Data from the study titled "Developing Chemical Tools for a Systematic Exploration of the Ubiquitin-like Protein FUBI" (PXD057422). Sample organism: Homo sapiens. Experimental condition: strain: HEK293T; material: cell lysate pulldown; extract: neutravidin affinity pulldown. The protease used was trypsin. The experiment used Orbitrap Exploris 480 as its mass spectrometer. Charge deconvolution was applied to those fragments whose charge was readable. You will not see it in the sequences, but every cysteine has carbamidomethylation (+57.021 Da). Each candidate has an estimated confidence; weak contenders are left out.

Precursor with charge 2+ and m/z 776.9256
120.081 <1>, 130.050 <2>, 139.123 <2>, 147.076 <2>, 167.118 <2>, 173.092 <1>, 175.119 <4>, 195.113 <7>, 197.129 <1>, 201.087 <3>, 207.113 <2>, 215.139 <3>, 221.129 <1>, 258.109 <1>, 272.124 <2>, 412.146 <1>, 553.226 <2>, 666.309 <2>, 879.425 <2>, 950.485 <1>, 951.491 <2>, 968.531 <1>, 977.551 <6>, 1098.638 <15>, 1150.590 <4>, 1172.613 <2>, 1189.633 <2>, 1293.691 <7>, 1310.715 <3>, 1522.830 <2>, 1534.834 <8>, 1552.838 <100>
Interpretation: (ac)-SLPDLGLRQENIR [0.40]; anything else [0.60]
Neutral mass: 1551.837 Da
Marked peaks:
175.119: y1 +R
1098.638: y9
1310.715: y11 +PD
130.050: b1 +(ac)-S
968.531: y8-NH3
1293.691: y11-NH3
215.139: a2
1552.838: parent